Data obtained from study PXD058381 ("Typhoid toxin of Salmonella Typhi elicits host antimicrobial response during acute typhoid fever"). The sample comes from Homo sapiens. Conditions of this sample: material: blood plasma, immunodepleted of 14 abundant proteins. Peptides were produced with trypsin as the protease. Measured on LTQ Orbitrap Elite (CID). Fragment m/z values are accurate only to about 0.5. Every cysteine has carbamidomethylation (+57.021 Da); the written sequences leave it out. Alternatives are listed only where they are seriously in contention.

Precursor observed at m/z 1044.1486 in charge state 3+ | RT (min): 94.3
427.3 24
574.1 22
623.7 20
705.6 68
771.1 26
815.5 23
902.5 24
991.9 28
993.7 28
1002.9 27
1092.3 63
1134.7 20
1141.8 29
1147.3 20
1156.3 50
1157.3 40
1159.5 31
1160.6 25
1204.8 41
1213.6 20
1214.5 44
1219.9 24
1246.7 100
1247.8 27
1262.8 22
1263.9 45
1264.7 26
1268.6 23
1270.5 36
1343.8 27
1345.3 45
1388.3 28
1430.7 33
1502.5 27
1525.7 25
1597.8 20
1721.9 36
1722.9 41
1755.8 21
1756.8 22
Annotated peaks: {"815.5": "y6", "1159.5": "y9", "1246.7": "y10", "1755.8": "y14", "1092.3": "y18++", "1156.3": "y19++", "771.1": "y19+++", "1213.6": "y20++", "1270.5": "y21++", "1343.8": "y22++", "1430.7": "y24++", "991.9": "y25+++", "1262.8": "b11", "1721.9": "b15", "1147.3": "y19-H2O++", "1204.8": "y20-H2O++", "427.3": "b4-H2O", "623.7": "y15+++ or y10++", "705.6": "b6 or y11++", "1160.6": "y9 13C", "1247.8": "y10 13C", "1722.9": "b15 13C", "1756.8": "y14 13C"}
Proposed peptide: (+27.99)-ELSSFIDKGQELCADYSENTFTEYKK (prob. 40%) or another sequence or form (prob. 60%)
Precursor neutral mass: 3129.424 Da